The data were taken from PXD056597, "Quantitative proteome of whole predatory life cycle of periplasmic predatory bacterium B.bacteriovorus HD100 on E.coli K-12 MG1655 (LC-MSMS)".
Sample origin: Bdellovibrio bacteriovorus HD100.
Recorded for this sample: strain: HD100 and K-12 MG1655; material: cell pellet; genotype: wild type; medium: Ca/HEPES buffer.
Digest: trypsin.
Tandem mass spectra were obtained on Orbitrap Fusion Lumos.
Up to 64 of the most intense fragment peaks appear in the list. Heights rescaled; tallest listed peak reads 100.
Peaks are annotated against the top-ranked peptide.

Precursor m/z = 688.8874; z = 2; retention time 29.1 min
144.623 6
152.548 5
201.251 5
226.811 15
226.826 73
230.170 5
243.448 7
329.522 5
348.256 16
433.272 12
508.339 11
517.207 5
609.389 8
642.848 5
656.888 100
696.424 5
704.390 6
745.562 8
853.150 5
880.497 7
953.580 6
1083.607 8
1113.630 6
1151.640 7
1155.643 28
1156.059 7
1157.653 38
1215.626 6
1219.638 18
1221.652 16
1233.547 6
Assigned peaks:
433.27,b1
508.34,y2
609.39,y3
656.89,precursor-CH4SO²⁺
696.42,y4
704.39,b4-CH4SO
Leading candidate: [TMTpro]-QTM[Oxidation]STGK[TMTpro] (very likely)
Mods: a TMTpro tag on the N-terminus, oxidation on M3 and a TMTpro tag on K7
Molecular formula: C45[13C]14H103N11[15N]4O19S
Precursor mass error: -1.7 ppm
Share of listed intensity explained: 31%
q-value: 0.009
From protein: Uncharacterized protein (Bd0401, Q6MQQ9)
Location: 203-209
Residues whose order the peaks leave open: T2-M3, G6-K7